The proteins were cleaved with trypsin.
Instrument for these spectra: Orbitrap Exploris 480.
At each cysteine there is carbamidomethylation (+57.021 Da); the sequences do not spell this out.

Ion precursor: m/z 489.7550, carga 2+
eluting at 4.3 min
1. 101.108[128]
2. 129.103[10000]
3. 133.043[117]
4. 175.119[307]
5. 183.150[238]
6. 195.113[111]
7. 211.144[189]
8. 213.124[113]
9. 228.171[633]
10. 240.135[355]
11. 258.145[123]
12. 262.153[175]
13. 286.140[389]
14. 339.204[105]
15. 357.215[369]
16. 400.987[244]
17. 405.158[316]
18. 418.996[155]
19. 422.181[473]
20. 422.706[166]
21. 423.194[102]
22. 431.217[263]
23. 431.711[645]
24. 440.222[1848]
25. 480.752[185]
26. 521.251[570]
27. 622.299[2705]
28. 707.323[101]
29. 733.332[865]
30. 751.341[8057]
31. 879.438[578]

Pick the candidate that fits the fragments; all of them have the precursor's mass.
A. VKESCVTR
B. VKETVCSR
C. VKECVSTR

B fits best. Counting the matched b and y ions gives 7 for A, 10 for B and 7 for C.

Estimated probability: 99%
Annotation: 101.108 -> immonium K | 133.043 -> immonium C(cam) | 175.119 -> y(1) | 211.144 -> b(2)-17 | 228.171 -> b(2) | 240.135 -> int(KE-18) | 258.145 -> int(KE) | 262.153 -> y(2) | 339.204 -> b(3)-18 | 357.215 -> b(3) | 405.158 -> y(3)-17 | 422.181 -> y(3) | 431.217 -> y(7)-18(2+) | 431.711 -> y(7)-17(2+) | 440.222 -> y(7)(2+) | 480.752 -> prec-18(2+) | 521.251 -> y(4) | 622.299 -> y(5) | 733.332 -> y(6)-18 | 751.341 -> y(6) | 879.438 -> y(7)